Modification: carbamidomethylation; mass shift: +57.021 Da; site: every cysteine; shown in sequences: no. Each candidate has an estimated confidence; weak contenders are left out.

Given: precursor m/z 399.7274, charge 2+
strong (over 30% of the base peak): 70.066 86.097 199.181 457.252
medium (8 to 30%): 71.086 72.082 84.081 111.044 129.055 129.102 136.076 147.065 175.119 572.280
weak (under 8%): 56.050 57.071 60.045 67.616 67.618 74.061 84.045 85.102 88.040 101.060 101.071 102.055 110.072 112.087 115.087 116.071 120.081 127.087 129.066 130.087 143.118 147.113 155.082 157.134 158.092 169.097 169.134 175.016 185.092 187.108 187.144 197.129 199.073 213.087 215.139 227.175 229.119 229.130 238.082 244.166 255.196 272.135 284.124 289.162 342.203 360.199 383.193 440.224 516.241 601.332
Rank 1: LLDPANR (highly likely)
Calculated monoisotopic mass: 797.4396 Da; Matched intensity: 62%; Bonds covered: 5 of 6; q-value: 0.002; Neutral mass: 797.440 Da; Stretches of unproven order: none
Ions assigned:
86.097	imm(L/I)
457.252	y4
199.181	a2
70.066	imm(P)
572.280	y5
175.119	y1
227.175	b2
440.224	y4-NH3
342.203	b3
229.130	y4++
88.040	imm(D)
360.199	y3
185.092	DP-CO internal
213.087	DP internal
284.124	DPA internal
112.087	imm(R-NH3)
272.135	y2-NH3
169.097	PA internal
289.162	y2
158.092	y1-NH3
229.119	LD internal

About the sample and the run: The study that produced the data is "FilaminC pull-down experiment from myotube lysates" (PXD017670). The study covers Homo sapiens and Mus musculus. Conditions of this sample: strain: C2 myotubes; material: myotube lysate pull-down eluate (gel band). The proteins underwent trypsin digestion. The peptides were measured on Q Exactive. Note that fragments of known charge are reported as if singly charged.